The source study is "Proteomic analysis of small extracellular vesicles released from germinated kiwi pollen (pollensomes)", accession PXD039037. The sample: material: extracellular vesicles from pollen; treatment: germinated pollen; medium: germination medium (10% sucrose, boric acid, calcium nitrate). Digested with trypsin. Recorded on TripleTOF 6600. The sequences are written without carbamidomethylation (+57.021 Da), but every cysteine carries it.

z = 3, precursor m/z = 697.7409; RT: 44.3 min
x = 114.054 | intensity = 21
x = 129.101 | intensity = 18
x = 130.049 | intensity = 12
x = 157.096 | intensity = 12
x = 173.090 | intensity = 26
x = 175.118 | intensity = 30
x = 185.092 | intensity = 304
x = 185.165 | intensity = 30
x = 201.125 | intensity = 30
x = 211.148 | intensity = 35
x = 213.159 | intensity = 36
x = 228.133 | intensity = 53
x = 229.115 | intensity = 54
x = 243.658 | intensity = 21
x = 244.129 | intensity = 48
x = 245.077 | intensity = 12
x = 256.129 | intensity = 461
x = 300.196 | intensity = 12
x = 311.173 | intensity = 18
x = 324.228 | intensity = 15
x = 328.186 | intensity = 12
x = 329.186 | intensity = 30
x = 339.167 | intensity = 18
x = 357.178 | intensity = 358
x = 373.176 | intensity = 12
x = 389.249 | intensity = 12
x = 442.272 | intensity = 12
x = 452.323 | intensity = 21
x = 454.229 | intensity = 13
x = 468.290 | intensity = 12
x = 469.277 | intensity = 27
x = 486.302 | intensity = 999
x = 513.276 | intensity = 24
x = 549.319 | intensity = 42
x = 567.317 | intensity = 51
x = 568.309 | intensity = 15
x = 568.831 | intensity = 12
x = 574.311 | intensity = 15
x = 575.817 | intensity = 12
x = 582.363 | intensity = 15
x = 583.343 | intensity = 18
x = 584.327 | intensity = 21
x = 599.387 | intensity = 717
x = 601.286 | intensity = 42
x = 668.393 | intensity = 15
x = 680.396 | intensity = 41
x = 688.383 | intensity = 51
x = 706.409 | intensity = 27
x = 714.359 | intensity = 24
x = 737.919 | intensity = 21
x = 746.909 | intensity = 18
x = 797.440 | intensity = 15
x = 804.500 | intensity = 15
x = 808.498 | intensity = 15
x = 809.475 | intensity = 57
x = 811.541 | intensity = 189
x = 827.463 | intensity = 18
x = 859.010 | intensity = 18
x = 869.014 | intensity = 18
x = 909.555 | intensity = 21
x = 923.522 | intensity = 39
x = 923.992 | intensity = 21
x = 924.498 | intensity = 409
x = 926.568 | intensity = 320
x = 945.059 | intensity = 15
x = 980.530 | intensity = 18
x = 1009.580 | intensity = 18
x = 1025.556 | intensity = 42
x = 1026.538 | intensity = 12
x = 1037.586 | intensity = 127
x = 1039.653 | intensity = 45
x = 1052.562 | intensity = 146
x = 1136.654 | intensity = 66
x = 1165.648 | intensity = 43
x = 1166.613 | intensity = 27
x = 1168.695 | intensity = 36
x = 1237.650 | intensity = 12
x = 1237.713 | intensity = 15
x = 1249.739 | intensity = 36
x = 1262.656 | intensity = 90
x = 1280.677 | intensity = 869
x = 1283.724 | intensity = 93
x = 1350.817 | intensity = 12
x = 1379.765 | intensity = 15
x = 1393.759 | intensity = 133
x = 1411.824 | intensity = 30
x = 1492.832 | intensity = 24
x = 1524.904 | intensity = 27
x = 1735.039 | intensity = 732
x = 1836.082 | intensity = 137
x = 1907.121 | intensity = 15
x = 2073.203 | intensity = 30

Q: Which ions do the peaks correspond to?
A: y1 (175.118), y3 (389.249), y4 (486.302), y4++ (243.658), y5 (599.387), y5++ (300.196), y7 (811.541), y8 (926.568), y9 (1039.653), y10 (1168.695), y11 (1283.724), y12 (1411.824), y12++ (706.409), y13 (1524.904), y15 (1735.039), y16 (1836.082), y17 (1907.121), b1 (114.054), b2 (185.092), b3 (256.129), b4 (357.178), b5 (454.229), b6 (567.317), b7 (680.396), b8 (808.498), b9 (923.522), b10 (1052.562), b11 (1165.648), b12 (1280.677), b13 (1393.759), b14 (1492.832), b14++ (746.909), y4-H2O (468.290), y4-NH3 (469.277), y5-NH3 (582.363), y15-H2O++ (859.010), y17-H2O++ (945.059), b4-H2O (339.167), b12-H2O (1262.656), b13-H2O++ (688.383), b14-H2O++ (737.919), a2 (157.096), a3 (228.133), internal-IV-CO (185.165), internal-IV (213.159), internal-KD (244.129), internal-DE (245.077), internal-PLL (324.228), internal-DIV (328.186), internal-PLLK (452.323)

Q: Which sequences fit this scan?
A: [+42.0106]-AAATPLLKDELDIVIPTIR
Match confidence: secure
Also possible: none in contention